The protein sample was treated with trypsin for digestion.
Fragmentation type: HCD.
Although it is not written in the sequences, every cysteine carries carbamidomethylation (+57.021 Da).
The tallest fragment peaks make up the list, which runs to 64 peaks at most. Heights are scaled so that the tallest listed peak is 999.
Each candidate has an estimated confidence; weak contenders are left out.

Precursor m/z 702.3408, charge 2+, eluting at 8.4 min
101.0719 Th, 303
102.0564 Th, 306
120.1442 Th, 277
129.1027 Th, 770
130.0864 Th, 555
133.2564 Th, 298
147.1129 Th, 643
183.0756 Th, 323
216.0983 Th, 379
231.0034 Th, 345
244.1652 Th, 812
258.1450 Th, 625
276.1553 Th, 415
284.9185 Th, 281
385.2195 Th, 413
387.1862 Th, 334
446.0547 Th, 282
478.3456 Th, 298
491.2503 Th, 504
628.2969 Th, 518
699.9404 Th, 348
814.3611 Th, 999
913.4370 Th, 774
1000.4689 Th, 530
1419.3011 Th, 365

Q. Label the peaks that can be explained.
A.
ion	m/z
y1 +K	147.1129
y2 +E	276.1553
y4 +SQ	491.2503
b3 +IRD	385.2195
b7	814.3611
b8 +V	913.4370
b9 +S	1000.4689
y1-H2O	129.1027
y1-NH3	130.0864
y2-H2O	258.1450
y3-NH3	387.1862
internal SQ	216.0983
imm(Q)	101.0719
imm(E)	102.0564

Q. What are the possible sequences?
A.
  IRDENGEVSQEK (0.99)

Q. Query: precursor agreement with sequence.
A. The deviation from the calculated m/z of 702.3417 is -1.3 ppm.